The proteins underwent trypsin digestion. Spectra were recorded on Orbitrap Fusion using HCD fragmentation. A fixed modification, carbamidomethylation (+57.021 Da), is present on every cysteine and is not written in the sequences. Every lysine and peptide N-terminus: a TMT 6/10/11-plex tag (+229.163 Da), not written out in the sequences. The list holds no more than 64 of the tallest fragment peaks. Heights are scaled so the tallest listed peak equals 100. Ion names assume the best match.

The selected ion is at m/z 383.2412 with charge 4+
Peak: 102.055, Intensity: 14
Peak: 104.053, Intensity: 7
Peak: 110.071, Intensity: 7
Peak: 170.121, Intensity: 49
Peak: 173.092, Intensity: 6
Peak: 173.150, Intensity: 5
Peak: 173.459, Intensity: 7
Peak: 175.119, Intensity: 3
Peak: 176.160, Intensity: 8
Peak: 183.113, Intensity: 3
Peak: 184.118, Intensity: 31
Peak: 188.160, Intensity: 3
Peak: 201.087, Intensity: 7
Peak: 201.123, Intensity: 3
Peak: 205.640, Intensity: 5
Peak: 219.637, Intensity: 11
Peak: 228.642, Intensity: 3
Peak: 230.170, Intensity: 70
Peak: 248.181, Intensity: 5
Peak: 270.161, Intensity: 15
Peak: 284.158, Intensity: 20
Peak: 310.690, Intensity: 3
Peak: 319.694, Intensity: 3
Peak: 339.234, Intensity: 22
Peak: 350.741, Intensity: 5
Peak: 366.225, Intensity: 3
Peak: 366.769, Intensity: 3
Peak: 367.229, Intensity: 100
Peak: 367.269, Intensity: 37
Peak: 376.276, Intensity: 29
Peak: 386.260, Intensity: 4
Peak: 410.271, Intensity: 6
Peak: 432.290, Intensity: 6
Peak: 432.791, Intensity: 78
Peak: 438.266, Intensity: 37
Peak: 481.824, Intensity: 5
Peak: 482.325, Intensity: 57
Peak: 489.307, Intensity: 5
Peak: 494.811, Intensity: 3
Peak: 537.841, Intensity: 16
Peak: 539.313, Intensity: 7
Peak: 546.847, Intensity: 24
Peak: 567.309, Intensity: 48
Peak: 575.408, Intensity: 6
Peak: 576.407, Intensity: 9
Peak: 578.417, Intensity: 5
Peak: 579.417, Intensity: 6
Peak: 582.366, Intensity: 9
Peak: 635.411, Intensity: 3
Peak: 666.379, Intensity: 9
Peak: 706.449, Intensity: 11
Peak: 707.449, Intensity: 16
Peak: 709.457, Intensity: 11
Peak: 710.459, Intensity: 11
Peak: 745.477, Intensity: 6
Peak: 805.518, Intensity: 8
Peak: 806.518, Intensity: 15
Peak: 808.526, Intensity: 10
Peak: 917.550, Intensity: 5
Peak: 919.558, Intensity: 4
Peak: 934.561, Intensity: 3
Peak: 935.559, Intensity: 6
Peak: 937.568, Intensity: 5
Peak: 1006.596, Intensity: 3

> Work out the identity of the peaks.
367.229 b1, 432.791 y3^2, 230.170 cleaved tag, 482.325 y4^2, 567.309 b3, 438.266 b2, 367.269 y2^2, 184.118 b1^2, 376.276 y1, 546.847 y5^2, 339.234 a1, 284.158 b3^2, 537.841 y5-H2O^2, 102.055 Imm-E, 219.637 b2^2, 666.379 b4, 582.366 y6^2, 539.313 a3, 104.053 Imm-M, 201.087 AE internal, 110.071 Imm-H, 173.092 AE-CO internal, 410.271 a2, 489.307 MK internal

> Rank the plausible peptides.
HAEVMKK
Assignment confidence: 99%
Other possibilities: n/a

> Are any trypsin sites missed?
The enzyme failed to cut after K6, giving a count of 1.